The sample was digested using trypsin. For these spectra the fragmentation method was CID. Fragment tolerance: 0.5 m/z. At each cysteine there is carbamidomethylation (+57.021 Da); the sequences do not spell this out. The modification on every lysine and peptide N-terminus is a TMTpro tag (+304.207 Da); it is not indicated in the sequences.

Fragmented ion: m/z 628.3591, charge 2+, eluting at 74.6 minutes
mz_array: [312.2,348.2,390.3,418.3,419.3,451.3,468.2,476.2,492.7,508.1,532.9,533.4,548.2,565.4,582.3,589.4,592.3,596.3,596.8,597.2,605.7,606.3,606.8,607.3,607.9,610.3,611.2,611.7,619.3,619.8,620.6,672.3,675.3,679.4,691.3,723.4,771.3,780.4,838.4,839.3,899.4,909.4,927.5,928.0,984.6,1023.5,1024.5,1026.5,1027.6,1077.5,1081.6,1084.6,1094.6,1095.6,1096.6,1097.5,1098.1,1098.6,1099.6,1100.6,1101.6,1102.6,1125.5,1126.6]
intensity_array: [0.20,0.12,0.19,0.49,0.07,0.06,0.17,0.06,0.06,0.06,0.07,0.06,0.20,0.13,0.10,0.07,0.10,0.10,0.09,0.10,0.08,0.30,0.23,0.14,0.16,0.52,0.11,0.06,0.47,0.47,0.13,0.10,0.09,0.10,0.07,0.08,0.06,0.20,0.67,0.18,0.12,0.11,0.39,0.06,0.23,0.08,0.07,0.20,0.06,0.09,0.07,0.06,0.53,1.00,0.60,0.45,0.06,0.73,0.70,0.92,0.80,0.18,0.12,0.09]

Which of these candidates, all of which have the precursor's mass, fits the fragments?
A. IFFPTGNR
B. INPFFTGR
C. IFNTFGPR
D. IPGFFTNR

Choose C, IFNTFGPR. Totals of matched b and y ions: 6 for A, 5 for B, 10 for C and 5 for D.

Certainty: 99%
Ions assigned: 312.2: y3-NH3 | 390.3: a1 | 418.3: b1 | 419.3: b1 iso1 | 476.2: y4 | 565.4: b2 | 619.8: prec-H2O 2+ | 679.4: b3 | 691.3: y6 | 780.4: b4 | 838.4: y7 | 839.3: y7 iso1 | 927.5: b5 | 984.6: b6 | 1081.6: b7